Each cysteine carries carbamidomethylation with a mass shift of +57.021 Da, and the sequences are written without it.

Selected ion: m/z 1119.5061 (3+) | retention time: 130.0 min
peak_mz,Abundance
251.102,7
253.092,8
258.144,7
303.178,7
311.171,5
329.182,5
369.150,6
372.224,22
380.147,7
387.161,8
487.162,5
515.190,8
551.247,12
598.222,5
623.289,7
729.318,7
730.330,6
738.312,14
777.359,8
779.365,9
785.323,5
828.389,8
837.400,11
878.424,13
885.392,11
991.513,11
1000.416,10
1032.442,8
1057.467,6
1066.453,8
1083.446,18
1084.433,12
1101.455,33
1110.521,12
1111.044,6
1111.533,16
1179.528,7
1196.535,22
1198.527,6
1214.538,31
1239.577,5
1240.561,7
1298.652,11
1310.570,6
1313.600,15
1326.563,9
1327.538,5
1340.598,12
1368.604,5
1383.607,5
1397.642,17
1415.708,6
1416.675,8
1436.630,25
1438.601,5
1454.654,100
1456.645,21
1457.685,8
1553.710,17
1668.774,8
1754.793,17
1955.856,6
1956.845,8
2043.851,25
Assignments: 253.092 (internal HD), 258.144 (y2-H2O), 369.150 (b4-H2O), 387.161 (b4), 515.190 (internal HDFD), 623.289 (b6), 738.312 (b7), 777.359 (y13 2+), 837.400 (y6), 885.392 (b8), 1000.416 (b9), 1083.446 (b10-H2O), 1084.433 (b10-NH3), 1101.455 (b10), 1110.521 (y8), 1196.535 (b11-H2O), 1214.538 (b11), 1239.577 (y9), 1313.600 (b12), 1340.598 (y10), 1383.607 (b13-NH3), 1397.642 (y11), 1436.630 (y12-H2O), 1454.654 (y12), 1553.710 (y13), 1754.793 (y15), 1956.845 (y17), 2043.851 (y18)
Hits:
1. ANNSVHDFDTIVSSDSNVGGTESWREEFEK, 0.99
PTMs: none | Precursor mass error: +3.0 ppm | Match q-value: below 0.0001 | Protein: Clathrin light chain (G4VKR5) | Residues: 79-108 | Neutral mass: 3355.496 Da | Order not fixed by the main ion series: A1-S4, V5-H6, S14-D15, S16-N17, S23-W24, R25-K30

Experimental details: Derived from Schistosoma mansoni. Sample details: material: male head; time: adult, 45 days after mouse infection; sex: male. The peptides result from digestion with trypsin.